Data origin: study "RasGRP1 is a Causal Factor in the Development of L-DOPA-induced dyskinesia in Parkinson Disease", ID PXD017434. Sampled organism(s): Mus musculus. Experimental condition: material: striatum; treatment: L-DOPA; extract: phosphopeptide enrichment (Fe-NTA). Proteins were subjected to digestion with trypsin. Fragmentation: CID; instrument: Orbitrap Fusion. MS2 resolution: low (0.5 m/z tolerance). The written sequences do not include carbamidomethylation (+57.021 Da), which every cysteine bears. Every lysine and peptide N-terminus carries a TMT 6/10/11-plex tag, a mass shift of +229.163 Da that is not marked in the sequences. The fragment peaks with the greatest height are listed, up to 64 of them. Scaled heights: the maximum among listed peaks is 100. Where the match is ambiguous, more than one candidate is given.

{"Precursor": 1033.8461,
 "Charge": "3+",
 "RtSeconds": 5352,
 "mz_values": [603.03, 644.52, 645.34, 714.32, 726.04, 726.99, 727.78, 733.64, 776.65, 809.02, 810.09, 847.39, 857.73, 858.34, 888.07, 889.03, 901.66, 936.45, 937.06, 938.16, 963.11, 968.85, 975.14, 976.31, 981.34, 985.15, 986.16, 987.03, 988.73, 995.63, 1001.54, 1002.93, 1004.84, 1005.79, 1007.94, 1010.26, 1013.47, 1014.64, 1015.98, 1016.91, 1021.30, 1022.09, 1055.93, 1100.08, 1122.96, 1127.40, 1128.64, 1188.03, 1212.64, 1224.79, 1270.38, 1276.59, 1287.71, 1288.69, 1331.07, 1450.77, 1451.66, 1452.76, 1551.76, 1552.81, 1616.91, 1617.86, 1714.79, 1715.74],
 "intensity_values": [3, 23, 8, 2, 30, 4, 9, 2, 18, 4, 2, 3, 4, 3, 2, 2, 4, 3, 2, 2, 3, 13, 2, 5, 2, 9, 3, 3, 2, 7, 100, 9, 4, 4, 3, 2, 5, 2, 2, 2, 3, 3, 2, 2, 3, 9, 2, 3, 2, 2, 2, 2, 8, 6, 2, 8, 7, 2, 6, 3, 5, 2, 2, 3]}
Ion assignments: y7 at 901.66, y12 at 1450.77, y12^2 at 726.04, y14 +PS[Phospho] at 1714.79, b6 at 847.39, b7^2 +K at 603.03, y8-NH3 at 1013.47, y14-H3PO4 at 1616.91, y14-H3PO4^2 at 809.02, b8-H3PO4 at 1287.71, b8-H3PO4^2 at 644.52, b10-H3PO4 at 1551.76, b10-H3PO4^2 at 776.65, b13-H3PO4^2 at 938.16, y16^2 or y9 at 1127.40, p-H3PO4^3 at 1001.54, y8-NH3 iso1 at 1014.64, b8-H3PO4 iso1 at 1288.69, y12 iso1 at 1451.66, b10-H3PO4 iso1 at 1552.81
What it could be:
#1 TSNSVEKT[Phospho]PS[Phospho]PPEPEPAGTAQK (85%)
#2 something unlisted (15%)
Modifications: phosphorylation on T8 and phosphorylation on S10
Theoretical neutral mass: 3098.5183 Da
Matched intensity: 63%
Cleavages seen: 5 of 21
Protein match: Breast carcinoma-amplified sequence 1 homolog (Bcas1, Q80YN3)
Organism: Mus musculus
Observed mass: 3098.516 Da
Order not shown by the fragments: T1-E6, P9-S10, P11-E15, P16-K22